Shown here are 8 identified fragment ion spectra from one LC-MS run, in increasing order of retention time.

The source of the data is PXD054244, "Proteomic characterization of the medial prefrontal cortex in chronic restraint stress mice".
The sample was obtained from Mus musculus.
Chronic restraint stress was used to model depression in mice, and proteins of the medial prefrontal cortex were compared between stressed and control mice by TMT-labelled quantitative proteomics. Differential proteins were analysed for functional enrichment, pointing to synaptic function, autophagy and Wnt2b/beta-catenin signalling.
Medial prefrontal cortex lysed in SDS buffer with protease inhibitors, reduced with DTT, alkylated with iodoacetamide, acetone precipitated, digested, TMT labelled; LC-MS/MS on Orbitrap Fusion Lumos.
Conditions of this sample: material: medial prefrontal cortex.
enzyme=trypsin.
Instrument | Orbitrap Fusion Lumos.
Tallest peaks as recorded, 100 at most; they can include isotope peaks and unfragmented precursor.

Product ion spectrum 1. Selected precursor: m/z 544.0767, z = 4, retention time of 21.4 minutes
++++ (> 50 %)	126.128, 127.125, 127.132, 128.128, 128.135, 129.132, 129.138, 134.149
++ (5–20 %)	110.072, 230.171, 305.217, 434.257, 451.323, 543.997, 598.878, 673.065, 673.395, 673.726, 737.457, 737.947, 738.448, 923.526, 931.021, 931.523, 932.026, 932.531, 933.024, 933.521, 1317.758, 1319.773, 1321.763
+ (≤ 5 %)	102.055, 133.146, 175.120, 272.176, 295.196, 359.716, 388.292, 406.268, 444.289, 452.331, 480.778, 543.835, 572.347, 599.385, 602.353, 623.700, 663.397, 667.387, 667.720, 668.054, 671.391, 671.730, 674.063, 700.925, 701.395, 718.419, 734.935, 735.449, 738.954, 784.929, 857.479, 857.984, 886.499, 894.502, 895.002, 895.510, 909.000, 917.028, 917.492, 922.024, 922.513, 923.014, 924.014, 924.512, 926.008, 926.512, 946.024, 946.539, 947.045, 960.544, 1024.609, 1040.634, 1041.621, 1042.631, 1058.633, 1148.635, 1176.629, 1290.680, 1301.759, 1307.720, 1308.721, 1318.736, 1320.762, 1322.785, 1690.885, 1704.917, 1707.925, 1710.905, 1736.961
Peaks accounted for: 451.323 (y1); 295.196 (b2++); 718.419 (b3); 359.716 (b3++); 960.544 (b5); 480.778 (b5++); 1176.629 (b7); 1290.680 (b8); 663.397 (y6-NH3++); 572.347 (b2-NH3); 701.395 (b3-NH3); 1148.635 (a7); 102.055 (E immonium); 305.217 (cleaved tag); 126.128 (reporter); 127.125 (reporter); 127.132 (reporter); 128.128 (reporter); 128.135 (reporter); 129.132 (reporter); 129.138 (reporter); 133.146 (reporter); 134.149 (reporter); 452.331 (y1 isotope)
Hits:
- (tmtpro)-RQELESENK(tmtpro)K(tmtpro) (90%)
Share of listed intensity explained: 70%
Bonds covered: 6 of 9
Observed mass: 2172.278 Da

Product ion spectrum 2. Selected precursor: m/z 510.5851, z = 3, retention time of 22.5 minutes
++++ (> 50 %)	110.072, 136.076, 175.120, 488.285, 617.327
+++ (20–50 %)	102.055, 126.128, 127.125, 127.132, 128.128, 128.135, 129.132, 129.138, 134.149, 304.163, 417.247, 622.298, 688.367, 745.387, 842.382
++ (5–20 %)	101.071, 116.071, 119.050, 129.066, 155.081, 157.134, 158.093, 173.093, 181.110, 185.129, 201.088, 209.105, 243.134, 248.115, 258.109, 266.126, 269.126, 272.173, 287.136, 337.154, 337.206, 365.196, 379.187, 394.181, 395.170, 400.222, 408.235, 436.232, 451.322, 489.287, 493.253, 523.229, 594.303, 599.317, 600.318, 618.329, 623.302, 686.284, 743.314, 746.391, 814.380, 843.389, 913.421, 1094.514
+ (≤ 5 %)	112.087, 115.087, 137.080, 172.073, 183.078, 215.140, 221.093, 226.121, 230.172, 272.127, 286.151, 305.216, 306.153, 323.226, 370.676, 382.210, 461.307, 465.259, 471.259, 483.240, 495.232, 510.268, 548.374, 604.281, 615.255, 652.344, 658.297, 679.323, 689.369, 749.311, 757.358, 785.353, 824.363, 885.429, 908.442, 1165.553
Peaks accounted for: 175.120 (y1); 436.232 (y3); 594.303 (y5); 824.363 (y7); 1094.514 (b8); 158.093 (y1-NH3); 112.087 (R-NH3 immonium); 305.216 (cleaved tag); 126.128 (reporter); 127.125 (reporter); 127.132 (reporter); 128.128 (reporter); 128.135 (reporter); 129.132 (reporter); 129.138 (reporter); 134.149 (reporter)
Hits:
- (tmtpro)-VNGMDDASNFR (85%)
Share of listed intensity explained: 25%
Bonds covered: 4 of 10
Species: Mus musculus
Observed mass: 1528.733 Da

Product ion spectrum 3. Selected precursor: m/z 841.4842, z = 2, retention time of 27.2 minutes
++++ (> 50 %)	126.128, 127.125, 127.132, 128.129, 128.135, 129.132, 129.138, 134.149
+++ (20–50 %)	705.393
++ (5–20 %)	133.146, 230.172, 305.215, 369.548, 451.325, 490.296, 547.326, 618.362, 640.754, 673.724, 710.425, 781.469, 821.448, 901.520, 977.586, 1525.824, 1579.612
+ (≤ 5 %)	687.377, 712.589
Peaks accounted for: 451.325 (y1); 710.425 (y3); 781.469 (y4); 977.586 (y6); 490.296 (b2); 547.326 (b3); 618.362 (b4); 705.393 (b5); 901.520 (b7); 687.377 (b5-H2O); 305.215 (cleaved tag); 126.128 (reporter); 127.125 (reporter); 127.132 (reporter); 128.129 (reporter); 128.135 (reporter); 129.132 (reporter); 129.138 (reporter); 133.146 (reporter); 134.149 (reporter)
Hits:
- (tmtpro)-GQGASPVAMQK(tmtpro) (99%)
Share of listed intensity explained: 93%
Bonds covered: 7 of 10
Species: Mus musculus
Observed mass: 1680.954 Da

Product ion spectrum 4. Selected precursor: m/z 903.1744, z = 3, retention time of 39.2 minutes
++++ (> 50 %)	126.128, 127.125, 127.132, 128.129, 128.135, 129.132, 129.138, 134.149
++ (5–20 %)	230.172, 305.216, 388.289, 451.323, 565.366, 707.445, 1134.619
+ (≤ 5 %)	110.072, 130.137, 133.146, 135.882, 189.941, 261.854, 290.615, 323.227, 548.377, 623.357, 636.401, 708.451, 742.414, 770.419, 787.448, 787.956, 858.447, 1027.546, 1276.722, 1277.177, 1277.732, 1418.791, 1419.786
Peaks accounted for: 451.323 (y1); 565.366 (y2); 636.401 (y3); 707.445 (y4); 1134.619 (y8); 623.357 (b4); 770.419 (b5); 1027.546 (b8); 787.448 (b11++); 305.216 (cleaved tag); 126.128 (reporter); 127.125 (reporter); 127.132 (reporter); 128.129 (reporter); 128.135 (reporter); 129.132 (reporter); 129.138 (reporter); 130.137 (reporter); 133.146 (reporter); 134.149 (reporter); 708.451 (y4 isotope); 787.956 (b11++ isotope)
Hits:
- (tmtpro)-GGGFFSGLGGK(tmtpro)PSQDAANK(tmtpro) (90%)
Share of listed intensity explained: 92%
Bonds covered: 8 of 18
Species: Mus musculus
Observed mass: 2706.501 Da

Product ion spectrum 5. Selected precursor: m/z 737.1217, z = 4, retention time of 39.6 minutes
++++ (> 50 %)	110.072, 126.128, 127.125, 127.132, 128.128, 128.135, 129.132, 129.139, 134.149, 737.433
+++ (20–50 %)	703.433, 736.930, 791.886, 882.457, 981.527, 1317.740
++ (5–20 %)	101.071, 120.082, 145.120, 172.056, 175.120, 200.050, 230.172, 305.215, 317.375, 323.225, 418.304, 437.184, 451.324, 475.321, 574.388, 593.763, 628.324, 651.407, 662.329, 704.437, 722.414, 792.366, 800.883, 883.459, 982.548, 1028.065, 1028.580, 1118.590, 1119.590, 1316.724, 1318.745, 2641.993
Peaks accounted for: 175.120 (y1); 722.414 (y6); 882.457 (y7); 981.527 (y8); 1118.590 (y9); 418.304 (b1); 475.321 (b2); 574.388 (b3); 703.433 (b4); 800.883 (b12++); 791.886 (b12-H2O++); 101.071 (Q immonium); 110.072 (H immonium); 120.082 (F immonium); 305.215 (cleaved tag); 126.128 (reporter); 127.125 (reporter); 127.132 (reporter); 128.128 (reporter); 128.135 (reporter); 129.132 (reporter); 129.139 (reporter); 134.149 (reporter); 704.437 (b4 isotope); 883.459 (y7 isotope); 1119.590 (y9 isotope)
Hits:
- (tmtpro)-LGVEPSHDDC(cam)VSVQHVC(cam)TIVSFR (90%)
Share of listed intensity explained: 75%
Bonds covered: 10 of 22
Species: Mus musculus
Observed mass: 2944.458 Da

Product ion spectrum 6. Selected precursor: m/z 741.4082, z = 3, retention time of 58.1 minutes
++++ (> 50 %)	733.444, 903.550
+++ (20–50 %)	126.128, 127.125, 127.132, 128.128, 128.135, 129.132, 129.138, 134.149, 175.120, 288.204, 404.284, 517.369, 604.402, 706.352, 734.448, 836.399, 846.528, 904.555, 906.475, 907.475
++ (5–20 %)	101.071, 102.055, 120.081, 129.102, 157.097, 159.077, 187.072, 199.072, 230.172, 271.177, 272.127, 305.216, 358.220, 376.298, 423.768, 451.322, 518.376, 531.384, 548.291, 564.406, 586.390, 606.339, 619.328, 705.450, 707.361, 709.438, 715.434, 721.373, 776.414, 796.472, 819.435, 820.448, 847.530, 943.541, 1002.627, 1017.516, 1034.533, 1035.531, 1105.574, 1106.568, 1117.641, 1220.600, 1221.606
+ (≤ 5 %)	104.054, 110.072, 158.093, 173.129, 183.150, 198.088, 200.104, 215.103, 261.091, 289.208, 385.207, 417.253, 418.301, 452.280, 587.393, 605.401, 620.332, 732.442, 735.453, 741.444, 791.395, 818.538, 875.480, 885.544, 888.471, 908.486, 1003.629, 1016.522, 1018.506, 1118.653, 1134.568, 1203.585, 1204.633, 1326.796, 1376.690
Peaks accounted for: 175.120 (y1); 288.204 (y2); 548.291 (y4); 619.328 (y5); 706.352 (y6); 819.435 (y7); 906.475 (y8); 1034.533 (y9); 1105.574 (y10); 1220.600 (y11); 1376.690 (y13); 404.284 (b1); 517.369 (b2); 604.402 (b3); 733.444 (b4); 846.528 (b5); 903.550 (b6); 1002.627 (b7); 1117.641 (b8); 158.093 (y1-NH3); 271.177 (y2-NH3); 888.471 (y8-H2O); 1016.522 (y9-H2O); 1017.516 (y9-NH3); 586.390 (b3-H2O); 715.434 (b4-H2O); 885.544 (b6-H2O); 705.450 (a4); 818.538 (a5); 129.102 (internal GV-CO); 157.097 (internal GV); 159.077 (internal SA); 187.072 (internal DA); 200.104 (internal AQ); 215.103 (internal VD); 261.091 (internal ME); 272.127 (internal GVD); 385.207 (internal LGVD); 101.071 (Q immonium); 102.055 (E immonium); 104.054 (M immonium); 305.216 (cleaved tag); 126.128 (reporter); 127.125 (reporter); 127.132 (reporter); 128.128 (reporter); 128.135 (reporter); 129.132 (reporter); 129.138 (reporter); 134.149 (reporter); 289.208 (y2 isotope); 518.376 (b2 isotope); 587.393 (b3-H2O isotope); 605.401 (b3 isotope); 620.332 (y5 isotope); 707.361 (y6 isotope); 734.448 (b4 isotope); 735.453 (b4 2nd isotope); 847.530 (b5 isotope); 904.555 (b6 isotope); 907.475 (y8 isotope); 908.486 (y8 2nd isotope); 1003.629 (b7 isotope); 1035.531 (y9 isotope); 1106.568 (y10 isotope); 1118.653 (b8 isotope); 1221.606 (y11 isotope)
Hits:
- (tmtpro)-VLSELGVDAQSLSAMEIR (99%)
Share of listed intensity explained: 82%
Bonds covered: 16 of 17
Species: Mus musculus
Observed mass: 2221.203 Da

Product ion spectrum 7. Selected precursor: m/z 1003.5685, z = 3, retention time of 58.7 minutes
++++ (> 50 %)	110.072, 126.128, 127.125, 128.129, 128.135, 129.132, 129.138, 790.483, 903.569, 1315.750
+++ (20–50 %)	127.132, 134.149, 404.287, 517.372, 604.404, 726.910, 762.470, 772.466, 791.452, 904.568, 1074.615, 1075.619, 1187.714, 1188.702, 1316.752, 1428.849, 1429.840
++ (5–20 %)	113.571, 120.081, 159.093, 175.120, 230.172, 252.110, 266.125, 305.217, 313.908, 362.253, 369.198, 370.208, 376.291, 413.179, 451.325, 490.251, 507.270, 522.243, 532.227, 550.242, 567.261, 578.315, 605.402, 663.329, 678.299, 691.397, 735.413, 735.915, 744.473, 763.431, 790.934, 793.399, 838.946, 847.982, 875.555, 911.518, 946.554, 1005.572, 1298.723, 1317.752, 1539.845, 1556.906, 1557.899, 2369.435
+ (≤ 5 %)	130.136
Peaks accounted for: 175.120 (y1); 507.270 (y4); 578.315 (y5); 691.397 (y6); 946.554 (y9); 1074.615 (y11); 1187.714 (y12); 1428.849 (y14); 1556.906 (y15); 404.287 (b1); 517.372 (b2); 604.404 (b3); 790.483 (b4); 903.569 (b5); 1315.750 (b9); 726.910 (b10++); 790.934 (b11++); 911.518 (b13++); 490.251 (y4-NH3); 772.466 (b4-H2O); 1298.723 (b9-NH3); 376.291 (a1); 252.110 (internal NH); 266.125 (internal HQ); 413.179 (internal PSNN); 550.242 (internal PSNNH); 678.299 (internal PSNNHQ); 110.072 (H immonium); 120.081 (F immonium); 159.093 (W immonium); 305.217 (cleaved tag); 126.128 (reporter); 127.125 (reporter); 127.132 (reporter); 128.129 (reporter); 128.135 (reporter); 129.132 (reporter); 129.138 (reporter); 130.136 (reporter); 134.149 (reporter); 605.402 (b3 isotope); 904.568 (b5 isotope); 1075.619 (y11 isotope); 1316.752 (b9 isotope); 1317.752 (b9 2nd isotope); 1557.899 (y15 isotope)
Hits:
- (tmtpro)-VLSWIPSNNHQLQLAGALAIANFAR (99%)
Share of listed intensity explained: 81%
Bonds covered: 15 of 24
Observed mass: 3007.684 Da

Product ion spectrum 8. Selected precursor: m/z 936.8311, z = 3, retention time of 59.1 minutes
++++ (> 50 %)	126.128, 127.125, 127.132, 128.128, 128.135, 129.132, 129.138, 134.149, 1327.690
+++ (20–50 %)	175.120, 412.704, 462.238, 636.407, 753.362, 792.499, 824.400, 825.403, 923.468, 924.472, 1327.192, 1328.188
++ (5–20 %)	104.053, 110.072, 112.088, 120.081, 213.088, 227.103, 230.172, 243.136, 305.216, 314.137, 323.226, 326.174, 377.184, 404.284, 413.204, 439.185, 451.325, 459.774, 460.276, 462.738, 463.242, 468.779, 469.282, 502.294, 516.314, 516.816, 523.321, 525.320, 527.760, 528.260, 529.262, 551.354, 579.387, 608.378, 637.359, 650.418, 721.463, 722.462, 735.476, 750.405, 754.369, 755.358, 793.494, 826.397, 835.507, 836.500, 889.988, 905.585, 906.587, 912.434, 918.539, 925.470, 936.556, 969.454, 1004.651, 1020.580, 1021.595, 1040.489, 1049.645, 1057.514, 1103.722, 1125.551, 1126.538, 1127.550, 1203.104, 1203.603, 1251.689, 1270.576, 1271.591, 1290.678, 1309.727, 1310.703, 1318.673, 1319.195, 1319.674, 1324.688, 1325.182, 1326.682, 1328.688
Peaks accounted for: 175.120 (y1); 502.294 (y4); 1057.514 (y11); 529.262 (y11++); 1203.104 (y23++); 404.284 (b1); 551.354 (b2); 608.378 (b3); 721.463 (b4); 835.507 (b5); 1049.645 (b7); 1309.727 (b9); 243.136 (y4-NH3++); 912.434 (y9-NH3); 969.454 (y10-NH3); 1040.489 (y11-NH3); 1270.576 (y13-NH3); 918.539 (b6-H2O); 104.053 (M immonium); 112.088 (R-NH3 immonium); 120.081 (F immonium); 305.216 (cleaved tag); 126.128 (reporter); 127.125 (reporter); 127.132 (reporter); 128.128 (reporter); 128.135 (reporter); 129.132 (reporter); 129.138 (reporter); 134.149 (reporter); 722.462 (b4 isotope); 1203.603 (y23++ isotope)
Hits:
- (tmtpro)-VFGLNTLMEIVTEAGPGSGEGNRR (99%)
Share of listed intensity explained: 47%
Bonds covered: 10 of 23
Species: Mus musculus
Observed mass: 2807.471 Da